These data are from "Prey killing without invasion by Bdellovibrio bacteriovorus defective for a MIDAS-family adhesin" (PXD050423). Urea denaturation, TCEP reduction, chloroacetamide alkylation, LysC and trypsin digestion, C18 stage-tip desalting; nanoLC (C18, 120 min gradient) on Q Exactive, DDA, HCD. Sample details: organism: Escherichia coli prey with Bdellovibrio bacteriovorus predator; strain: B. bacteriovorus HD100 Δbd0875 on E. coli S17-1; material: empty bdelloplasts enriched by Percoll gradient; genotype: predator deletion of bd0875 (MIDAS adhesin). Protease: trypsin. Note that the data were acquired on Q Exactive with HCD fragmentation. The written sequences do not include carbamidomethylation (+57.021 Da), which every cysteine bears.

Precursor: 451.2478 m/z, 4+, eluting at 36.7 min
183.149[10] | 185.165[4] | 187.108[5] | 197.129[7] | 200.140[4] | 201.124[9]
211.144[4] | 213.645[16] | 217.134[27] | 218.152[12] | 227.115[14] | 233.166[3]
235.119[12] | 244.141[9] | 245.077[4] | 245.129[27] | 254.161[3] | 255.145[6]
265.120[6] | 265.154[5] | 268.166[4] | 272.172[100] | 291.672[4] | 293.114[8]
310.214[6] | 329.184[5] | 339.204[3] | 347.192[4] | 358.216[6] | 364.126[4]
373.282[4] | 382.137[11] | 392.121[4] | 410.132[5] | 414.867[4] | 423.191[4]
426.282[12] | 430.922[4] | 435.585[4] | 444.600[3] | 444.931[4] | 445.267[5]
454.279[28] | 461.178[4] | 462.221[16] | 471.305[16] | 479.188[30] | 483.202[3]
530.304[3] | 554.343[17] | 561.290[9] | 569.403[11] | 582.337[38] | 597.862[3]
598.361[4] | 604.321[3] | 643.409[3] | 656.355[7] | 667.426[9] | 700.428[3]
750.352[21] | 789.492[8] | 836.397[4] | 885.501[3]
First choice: SRPIQLPFIPHEDPR 75%
Precursor neutral mass: 1800.962 Da
Interpreted peaks:
b2-NH3	227.115
b2	244.141
y2-H2O	254.161
y2-NH3	255.145
y2	272.172
b5(2+)	291.672
internal-PIQ	339.204
internal-LPF	358.216
internal-HED-H2O	364.126
internal-HED	382.137
a4	426.282
b4	454.279
internal-PHED	479.188
a5	554.343
b5	582.337
y6	750.352